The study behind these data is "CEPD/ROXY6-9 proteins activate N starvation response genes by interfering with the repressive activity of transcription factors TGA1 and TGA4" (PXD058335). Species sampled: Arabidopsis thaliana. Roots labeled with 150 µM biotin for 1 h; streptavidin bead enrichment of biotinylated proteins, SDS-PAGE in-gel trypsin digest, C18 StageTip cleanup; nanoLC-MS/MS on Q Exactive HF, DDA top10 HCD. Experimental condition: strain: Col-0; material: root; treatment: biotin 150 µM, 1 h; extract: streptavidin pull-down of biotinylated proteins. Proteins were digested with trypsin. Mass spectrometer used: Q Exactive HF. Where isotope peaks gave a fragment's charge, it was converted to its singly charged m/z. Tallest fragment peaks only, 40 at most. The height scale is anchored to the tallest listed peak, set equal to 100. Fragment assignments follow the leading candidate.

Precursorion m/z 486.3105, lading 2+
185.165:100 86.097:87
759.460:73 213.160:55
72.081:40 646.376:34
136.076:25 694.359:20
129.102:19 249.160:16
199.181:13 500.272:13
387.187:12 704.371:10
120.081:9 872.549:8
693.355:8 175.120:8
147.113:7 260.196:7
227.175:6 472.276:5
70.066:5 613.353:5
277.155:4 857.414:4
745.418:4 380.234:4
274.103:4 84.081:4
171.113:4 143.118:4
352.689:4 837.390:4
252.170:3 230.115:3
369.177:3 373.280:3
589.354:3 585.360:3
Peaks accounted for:
  147.113 y1
  260.196 y2
  373.280 y3
  589.354 y5
  646.376 y6
  759.460 y7
  380.234 y7 2+
  872.549 y8
  213.160 b2
  129.102 y1-H2O
  185.165 a2
  143.118 internal-LG-CO
  171.113 internal-LG
  199.181 internal-LL-CO
  227.175 internal-LL
  274.103 internal-GSE
  387.187 internal-LGSE
  72.081 immonium V
  84.081 immonium K-NH3
  86.097 immonium L/I
Suggested sequence: VLLGSELIK [99%]
Modified residues: none
Calculated monoisotopic mass: 970.6063 Da
Mass error: +0.2 ppm
Matched intensity: 76%
Backbone bonds with an ion: 7 of 8
Measured neutral mass: 970.606 Da